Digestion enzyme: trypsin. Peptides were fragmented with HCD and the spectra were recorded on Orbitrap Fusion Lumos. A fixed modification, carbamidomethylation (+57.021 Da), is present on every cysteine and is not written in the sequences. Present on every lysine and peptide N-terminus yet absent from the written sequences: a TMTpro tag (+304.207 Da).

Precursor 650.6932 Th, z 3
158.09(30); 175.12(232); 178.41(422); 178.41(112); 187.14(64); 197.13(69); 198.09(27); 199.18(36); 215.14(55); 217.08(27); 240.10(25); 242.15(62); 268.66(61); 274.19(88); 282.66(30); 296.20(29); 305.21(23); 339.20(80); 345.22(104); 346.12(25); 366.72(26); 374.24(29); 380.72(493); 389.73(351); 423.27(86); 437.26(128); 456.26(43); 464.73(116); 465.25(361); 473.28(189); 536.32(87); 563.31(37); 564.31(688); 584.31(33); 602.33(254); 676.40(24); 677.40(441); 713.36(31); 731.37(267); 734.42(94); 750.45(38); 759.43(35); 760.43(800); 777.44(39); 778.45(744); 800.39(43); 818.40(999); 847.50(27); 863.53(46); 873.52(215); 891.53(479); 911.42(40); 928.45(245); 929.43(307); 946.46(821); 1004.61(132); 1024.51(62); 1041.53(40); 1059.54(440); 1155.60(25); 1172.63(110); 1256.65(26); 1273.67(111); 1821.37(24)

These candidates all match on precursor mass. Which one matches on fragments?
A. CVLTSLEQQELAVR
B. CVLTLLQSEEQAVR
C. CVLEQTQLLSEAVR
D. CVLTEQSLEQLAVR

Answer: B, CVLTLLQSEEQAVR.

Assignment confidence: firm
Annotation: y1-NH3+ = 158.09; y1+ = 175.12; internal LT-CO = 187.14; internal LT-H2O = 197.13; internal LT = 215.14; internal SE = 217.08; internal LQ = 242.15; y2+ = 274.19; intact tag = 305.21; y3+ = 345.22; internal SEE = 346.12; y4-NH3+ = 456.26; y8-H2O++ = 464.73; b1+ = 465.25; y4+ = 473.28; a2+ = 536.32; b2+ = 564.31; y5-H2O+ = 584.31; y5+ = 602.33; b3+ = 677.40; y6-H2O+ = 713.36; y6+ = 731.37; y13-H2O++ = 734.42; a4+ = 750.45; b4-H2O+ = 760.43; b4+ = 778.45; y7-H2O+ = 800.39; y7+ = 818.40; a5+ = 863.53; b5-H2O+ = 873.52; b5+ = 891.53; y8-H2O+ = 928.45; y8-NH3+ = 929.43; y8+ = 946.46; b6+ = 1004.61; y9-H2O+ = 1041.53; y9+ = 1059.54; y10-NH3+ = 1155.60; y10+ = 1172.63; y11-NH3+ = 1256.65; y11+ = 1273.67